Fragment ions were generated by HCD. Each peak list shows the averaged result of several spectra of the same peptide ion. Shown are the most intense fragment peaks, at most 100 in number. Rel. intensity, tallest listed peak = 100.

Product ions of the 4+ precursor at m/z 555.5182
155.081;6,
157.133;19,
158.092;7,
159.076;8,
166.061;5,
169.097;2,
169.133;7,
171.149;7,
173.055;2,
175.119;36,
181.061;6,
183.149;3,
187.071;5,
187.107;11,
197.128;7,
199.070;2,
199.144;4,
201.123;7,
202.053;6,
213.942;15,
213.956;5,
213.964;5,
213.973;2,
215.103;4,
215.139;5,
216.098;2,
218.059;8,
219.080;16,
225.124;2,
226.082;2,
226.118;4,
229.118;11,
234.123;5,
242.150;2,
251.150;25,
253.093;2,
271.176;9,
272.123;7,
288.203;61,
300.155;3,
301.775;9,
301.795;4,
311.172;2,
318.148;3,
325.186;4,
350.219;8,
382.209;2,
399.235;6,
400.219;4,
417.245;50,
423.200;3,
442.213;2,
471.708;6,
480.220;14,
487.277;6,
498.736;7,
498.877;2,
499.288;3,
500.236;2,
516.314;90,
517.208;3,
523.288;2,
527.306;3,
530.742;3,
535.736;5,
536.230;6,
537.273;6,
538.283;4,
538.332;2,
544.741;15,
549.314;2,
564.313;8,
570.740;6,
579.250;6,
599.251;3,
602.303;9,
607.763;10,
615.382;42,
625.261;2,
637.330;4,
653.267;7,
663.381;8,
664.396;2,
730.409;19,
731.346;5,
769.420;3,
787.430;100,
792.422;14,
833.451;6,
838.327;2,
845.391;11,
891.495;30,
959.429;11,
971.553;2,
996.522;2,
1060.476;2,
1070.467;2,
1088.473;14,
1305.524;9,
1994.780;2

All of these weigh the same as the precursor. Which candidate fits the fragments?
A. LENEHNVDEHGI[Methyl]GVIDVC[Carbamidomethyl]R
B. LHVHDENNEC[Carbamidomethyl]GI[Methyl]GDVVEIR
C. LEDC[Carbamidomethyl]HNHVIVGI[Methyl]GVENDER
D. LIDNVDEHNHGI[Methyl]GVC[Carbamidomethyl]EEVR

B, namely LHVHDENNEC[Carbamidomethyl]GI[Methyl]GDVVEIR.

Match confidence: 0.99
Fragment ions:
mz,ion
175.119,y1
288.203,y2
417.245,y3
516.314,y4
615.382,y5
730.409,y6
787.430,y7
971.553,y9
251.150,b2
350.219,b3
487.277,b4
602.303,b5
731.346,b6
845.391,b7
423.200,b7++
959.429,b8
480.220,b8++
1088.473,b9
544.741,b9++
1305.524,b11
653.267,b11++
158.092,y1-NH3
271.176,y2-NH3
399.235,y3-H2O
400.219,y3-NH3
499.288,y4-NH3
769.420,y7-H2O
471.708,b8-NH3++
1070.467,b9-H2O
535.736,b9-H2O++
536.230,b9-NH3++
1060.476,a9
171.149,internal-VV-CO
173.055,internal-GD
187.107,internal-DV-CO
199.144,internal-VV
201.123,internal-VE-CO
215.103,internal-DV
218.059,internal-C[Carbamidomethyl]G
229.118,internal-VE
242.150,internal-GI[Methyl]G
253.093,internal-HD
272.123,internal-GDV
300.155,internal-I[Methyl]GD